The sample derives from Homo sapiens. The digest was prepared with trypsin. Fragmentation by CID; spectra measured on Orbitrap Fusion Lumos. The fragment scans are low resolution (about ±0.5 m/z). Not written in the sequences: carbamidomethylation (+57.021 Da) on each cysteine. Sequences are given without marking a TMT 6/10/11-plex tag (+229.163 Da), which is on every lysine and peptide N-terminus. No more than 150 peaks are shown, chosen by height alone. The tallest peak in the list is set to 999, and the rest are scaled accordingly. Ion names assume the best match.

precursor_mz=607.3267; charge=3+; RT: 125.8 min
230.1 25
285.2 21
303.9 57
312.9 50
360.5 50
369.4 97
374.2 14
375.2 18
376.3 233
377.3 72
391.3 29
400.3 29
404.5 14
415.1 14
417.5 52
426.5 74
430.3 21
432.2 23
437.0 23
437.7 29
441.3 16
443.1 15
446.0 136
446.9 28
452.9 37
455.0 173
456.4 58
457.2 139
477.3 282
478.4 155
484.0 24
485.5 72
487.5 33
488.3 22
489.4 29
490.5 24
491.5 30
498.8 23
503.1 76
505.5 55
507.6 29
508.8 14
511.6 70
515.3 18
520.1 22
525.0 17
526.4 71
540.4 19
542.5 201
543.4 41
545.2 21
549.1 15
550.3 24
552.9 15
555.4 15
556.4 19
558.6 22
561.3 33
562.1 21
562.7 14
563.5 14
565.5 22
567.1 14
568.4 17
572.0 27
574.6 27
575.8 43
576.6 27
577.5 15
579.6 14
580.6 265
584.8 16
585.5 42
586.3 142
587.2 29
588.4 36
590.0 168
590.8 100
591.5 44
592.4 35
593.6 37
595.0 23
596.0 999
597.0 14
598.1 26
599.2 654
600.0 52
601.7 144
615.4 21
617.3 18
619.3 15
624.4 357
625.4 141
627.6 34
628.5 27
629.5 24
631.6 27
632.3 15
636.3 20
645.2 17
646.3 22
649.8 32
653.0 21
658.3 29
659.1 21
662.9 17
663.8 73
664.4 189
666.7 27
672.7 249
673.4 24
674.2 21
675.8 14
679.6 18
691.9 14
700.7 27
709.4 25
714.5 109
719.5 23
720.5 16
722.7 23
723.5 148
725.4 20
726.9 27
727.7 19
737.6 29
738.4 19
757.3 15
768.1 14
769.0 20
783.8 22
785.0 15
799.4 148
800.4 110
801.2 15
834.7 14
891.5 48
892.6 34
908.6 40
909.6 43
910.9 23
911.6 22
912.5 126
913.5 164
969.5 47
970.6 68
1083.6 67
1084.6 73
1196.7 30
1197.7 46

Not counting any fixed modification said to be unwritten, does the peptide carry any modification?
Yes, it bears oxidation on M10.

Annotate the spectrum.
369.4 → y4^2+
376.3 → y1
377.3 → y1 M+1
446.0 → y6-H2O^2+
455.0 → y6^2+
457.2 → b6^2+
477.3 → y2
542.5 → b8^2+
590.0 → b9-H2O^2+
599.2 → b9^2+
601.7 → parent-H2O^3+
624.4 → y3
625.4 → y3 M+1
672.7 → b10^2+
719.5 → y4-H2O
737.6 → y4
799.4 → b5
908.6 → y6
912.5 → b6
969.5 → b7
1083.6 → b8
1196.7 → b9

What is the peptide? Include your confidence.
- GDFSYIGNLM(ox)TK | 0.99